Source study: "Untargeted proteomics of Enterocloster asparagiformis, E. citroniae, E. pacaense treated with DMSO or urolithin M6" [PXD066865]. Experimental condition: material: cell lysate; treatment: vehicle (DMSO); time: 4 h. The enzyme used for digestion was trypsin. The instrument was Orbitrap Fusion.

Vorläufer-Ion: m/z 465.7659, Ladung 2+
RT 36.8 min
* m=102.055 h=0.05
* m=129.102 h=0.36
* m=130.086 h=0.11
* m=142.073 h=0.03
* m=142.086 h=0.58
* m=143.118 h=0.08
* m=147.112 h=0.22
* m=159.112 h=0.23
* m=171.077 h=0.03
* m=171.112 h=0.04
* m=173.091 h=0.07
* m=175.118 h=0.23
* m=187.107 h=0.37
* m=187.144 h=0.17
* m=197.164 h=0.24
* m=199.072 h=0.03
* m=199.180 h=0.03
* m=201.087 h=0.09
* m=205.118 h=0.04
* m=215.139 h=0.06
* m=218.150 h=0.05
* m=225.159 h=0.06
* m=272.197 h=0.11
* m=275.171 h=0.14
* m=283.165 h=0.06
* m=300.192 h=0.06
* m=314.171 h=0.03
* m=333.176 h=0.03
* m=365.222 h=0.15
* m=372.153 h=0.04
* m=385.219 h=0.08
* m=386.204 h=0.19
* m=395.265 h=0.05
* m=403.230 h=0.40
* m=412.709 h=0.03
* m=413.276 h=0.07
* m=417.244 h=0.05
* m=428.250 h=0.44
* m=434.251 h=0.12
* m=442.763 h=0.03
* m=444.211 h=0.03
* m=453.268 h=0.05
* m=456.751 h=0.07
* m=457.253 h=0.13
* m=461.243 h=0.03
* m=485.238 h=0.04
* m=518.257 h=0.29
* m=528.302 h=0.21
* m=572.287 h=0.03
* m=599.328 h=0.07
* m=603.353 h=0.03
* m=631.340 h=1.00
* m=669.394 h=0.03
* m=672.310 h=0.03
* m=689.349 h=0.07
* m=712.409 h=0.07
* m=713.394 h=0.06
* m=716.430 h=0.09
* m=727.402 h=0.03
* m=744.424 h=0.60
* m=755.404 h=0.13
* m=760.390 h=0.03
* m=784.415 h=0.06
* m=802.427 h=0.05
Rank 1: K[Carboxymethyl]LLDQGAK
Conf.: favoured
Observed mass: 929.517 Da
Peaks accounted for: 147.112 = y1; 218.150 = y2; 275.171 = y3; 403.230 = y4; 518.257 = y5; 631.340 = y6; 744.424 = y7; 300.192 = b2; 413.276 = b3; 528.302 = b4; 784.415 = b7; 129.102 = y1-18; 130.086 = y1-17; 385.219 = y4-18; 386.204 = y4-17; 727.402 = y7-17; 283.165 = b2-17; 395.265 = b3-18; 159.112 = a1; 272.197 = a2; 457.253 = prec-17^2; 372.153 = int DQGA